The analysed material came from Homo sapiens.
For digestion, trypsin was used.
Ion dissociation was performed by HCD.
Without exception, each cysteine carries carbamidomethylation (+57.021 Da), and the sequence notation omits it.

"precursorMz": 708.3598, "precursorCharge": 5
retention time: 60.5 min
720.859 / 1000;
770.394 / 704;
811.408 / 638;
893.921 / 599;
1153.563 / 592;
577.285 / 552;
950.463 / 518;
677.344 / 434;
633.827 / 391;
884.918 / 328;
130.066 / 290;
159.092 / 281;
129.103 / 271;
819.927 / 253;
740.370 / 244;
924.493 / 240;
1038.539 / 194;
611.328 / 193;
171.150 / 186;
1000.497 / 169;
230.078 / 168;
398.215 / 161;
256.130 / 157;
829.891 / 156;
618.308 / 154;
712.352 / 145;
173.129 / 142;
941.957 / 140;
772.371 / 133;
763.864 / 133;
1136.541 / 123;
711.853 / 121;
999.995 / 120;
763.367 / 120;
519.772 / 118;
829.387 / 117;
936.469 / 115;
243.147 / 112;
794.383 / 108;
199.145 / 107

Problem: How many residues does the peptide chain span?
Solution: It has 31 residues.

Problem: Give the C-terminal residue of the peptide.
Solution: Lysine, K.

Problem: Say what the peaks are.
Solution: 398.215 is y3 +NHK, 611.328 is y5 +NV, 740.370 is y6 +E, 811.408 is y7 +A, 924.493 is y8 +I, 1038.539 is y9 +N, 519.772 is y9++, 1153.563 is y10 +N[Deamidated], 577.285 is y10++, 633.827 is y11++ +I, 677.344 is y12++ +S, 720.859 is y13++ +S, 770.394 is y14++ +V, 819.927 is y15++ +V, 243.147 is b2 +KN, 618.308 is b5 +PMF, 772.371 is b13++, 893.921 is b15++ +WG, 950.463 is b16++ +L, 999.995 is b17++ +V, 129.103 is y1-H2O, 794.383 is y7-NH3, 711.853 is y13-H2O++, 712.352 is y13-NH3++, 763.367 is b13-H2O++, 763.864 is b13-NH3++, 884.918 is b15-H2O++, 941.957 is b16-NH3++, 171.150 is int(VV-CO), 199.145 is int(VV), 230.078 is int(N[Deamidated]N), 159.092 is imm. W, 1000.497 is b17++ 13C

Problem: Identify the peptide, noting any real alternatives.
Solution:
* KNPMFKFETTMTSWGLVVSSIN[Deamidated]NIAENVNHK (95%)

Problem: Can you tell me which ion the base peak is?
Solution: Peak at m/z 720.859, assigned y13++: the last 13 residues (SSINNIAENVNHK), charge 2+.

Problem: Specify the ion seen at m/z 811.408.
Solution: m/z 811.408: y7, the last 7 residues (AENVNHK), charge 1+.

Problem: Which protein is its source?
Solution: Cobalamin binding intrinsic factor (CBLIF, P27352), residues 353 to 383.